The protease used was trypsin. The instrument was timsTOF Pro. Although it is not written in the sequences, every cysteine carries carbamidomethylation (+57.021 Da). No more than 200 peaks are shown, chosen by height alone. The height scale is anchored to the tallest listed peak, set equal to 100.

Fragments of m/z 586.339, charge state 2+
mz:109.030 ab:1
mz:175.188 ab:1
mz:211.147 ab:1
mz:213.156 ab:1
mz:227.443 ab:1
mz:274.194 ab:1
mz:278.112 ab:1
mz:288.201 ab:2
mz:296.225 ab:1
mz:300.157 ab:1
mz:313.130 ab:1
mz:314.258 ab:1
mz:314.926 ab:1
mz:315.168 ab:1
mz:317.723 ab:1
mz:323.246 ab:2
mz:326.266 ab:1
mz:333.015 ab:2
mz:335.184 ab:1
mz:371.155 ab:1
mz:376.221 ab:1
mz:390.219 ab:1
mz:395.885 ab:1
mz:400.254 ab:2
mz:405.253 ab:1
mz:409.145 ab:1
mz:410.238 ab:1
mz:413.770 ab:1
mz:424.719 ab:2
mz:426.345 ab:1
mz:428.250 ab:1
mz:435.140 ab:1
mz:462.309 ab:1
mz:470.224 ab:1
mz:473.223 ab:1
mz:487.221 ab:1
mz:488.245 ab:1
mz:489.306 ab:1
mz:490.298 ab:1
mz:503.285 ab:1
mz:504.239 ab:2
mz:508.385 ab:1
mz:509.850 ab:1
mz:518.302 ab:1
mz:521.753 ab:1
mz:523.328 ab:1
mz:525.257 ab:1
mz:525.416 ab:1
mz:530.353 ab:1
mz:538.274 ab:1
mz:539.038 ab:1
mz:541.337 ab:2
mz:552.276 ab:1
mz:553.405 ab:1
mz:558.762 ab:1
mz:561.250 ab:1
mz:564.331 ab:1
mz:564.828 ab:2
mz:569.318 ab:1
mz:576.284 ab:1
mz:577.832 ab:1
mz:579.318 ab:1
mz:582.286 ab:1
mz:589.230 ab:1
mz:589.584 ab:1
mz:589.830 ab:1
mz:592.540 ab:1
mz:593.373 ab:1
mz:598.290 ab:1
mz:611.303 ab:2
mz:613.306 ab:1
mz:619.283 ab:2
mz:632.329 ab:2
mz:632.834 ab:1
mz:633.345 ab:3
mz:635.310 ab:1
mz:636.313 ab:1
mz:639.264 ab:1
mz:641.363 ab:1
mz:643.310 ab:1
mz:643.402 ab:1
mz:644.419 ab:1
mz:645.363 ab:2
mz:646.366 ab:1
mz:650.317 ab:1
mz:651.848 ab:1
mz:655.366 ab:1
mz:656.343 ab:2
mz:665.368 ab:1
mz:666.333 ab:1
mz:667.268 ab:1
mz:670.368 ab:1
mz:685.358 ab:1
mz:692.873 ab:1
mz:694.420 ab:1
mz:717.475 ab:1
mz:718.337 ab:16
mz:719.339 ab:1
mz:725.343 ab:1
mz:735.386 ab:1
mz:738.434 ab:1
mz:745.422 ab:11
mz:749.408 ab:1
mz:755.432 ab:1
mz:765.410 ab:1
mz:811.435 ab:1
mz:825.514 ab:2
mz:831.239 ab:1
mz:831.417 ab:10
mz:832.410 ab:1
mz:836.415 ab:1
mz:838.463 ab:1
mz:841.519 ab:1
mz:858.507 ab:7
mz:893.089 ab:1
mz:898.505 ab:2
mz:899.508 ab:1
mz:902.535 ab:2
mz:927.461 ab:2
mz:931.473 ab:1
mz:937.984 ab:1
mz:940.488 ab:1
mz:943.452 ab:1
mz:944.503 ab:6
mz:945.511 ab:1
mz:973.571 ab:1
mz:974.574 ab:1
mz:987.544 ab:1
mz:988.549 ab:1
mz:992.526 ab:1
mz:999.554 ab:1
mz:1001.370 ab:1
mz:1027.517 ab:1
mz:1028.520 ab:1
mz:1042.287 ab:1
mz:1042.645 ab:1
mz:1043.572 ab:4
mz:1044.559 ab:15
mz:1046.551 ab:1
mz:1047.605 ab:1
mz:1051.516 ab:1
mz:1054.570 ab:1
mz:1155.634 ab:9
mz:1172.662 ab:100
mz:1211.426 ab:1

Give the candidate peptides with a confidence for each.
#1 KVLIVDDDVR, probability 99%

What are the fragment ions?
211.147 (b2-17), 323.246 (b3-18), 487.221 (y4-17), 504.239 (y4), 553.405 (b5), 577.832 (p-17^2), 718.337 (y6), 719.339 (y6 iso1), 831.417 (y7), 944.503 (y8), 945.511 (y8 iso1), 1043.572 (y9)
Likely interfering peptide: KGELLNTELR/2 at m/z 586.84, with 288.201 (y2), 315.168 (b3), 428.250 (b4), 541.337 (b5), 745.422 (y6), 858.507 (y7), 987.544 (y8)